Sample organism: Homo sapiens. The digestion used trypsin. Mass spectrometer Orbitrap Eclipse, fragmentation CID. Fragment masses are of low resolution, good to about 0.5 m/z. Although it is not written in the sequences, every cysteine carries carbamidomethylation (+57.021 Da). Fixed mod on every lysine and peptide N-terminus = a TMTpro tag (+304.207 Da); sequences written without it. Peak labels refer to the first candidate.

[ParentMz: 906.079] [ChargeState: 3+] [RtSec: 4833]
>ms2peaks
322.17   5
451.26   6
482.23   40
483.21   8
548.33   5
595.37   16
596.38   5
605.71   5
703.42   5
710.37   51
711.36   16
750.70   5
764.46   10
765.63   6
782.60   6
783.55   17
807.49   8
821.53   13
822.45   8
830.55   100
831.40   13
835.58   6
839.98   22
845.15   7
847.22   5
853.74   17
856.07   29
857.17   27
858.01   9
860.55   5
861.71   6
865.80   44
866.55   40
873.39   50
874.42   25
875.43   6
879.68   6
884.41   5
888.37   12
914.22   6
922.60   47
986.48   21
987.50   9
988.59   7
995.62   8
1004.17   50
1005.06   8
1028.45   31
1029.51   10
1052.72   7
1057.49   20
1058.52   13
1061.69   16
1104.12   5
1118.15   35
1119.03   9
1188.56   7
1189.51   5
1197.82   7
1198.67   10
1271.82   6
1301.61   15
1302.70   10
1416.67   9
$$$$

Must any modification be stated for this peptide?
Modifications to report: none.

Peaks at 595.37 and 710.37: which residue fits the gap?
Delta = 115.00; match: aspartate (D) (residue mass 115.03).

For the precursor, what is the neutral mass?
With 1.00728 as the proton mass, (m/z − 1.00728) × 3 = 2715.215 Da.

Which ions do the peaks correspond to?
830.55 is b11(2+) | 710.37 is y5 | 873.39 is y6 | 1004.17 is b14(2+) | 922.60 is b13(2+) | 865.80 is b12(2+) | 482.23 is y3 | 1118.15 is b16(2+) | 1028.45 is b6 | 874.42 is y6 isotope | 986.48 is y7 | 1057.49 is y8 | 1061.69 is b15(2+) | 711.36 is y5 isotope | 595.37 is y4 | 1301.61 is b8 | 1058.52 is y8 isotope | 821.53 is b11-H2O(2+) | 1029.51 is b6 isotope | 1302.70 is b8 isotope | 764.46 is b4 | 1416.67 is b9 | 987.50 is y7 isotope | 483.21 is y3 isotope | 1188.56 is b7 | 845.15 is y13(2+) | 765.63 is b4 isotope | 1271.82 is b18(2+) | 596.38 is y4 isotope | 1189.51 is b7 isotope | 322.17 is y2

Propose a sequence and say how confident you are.
NTDETYCIDNEALYDICFR
Match probability: 99%
Also possible: none

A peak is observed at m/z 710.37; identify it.
The peak at m/z 710.37 belongs to y5, i.e. the last 5 residues (DICFR), charge 1+.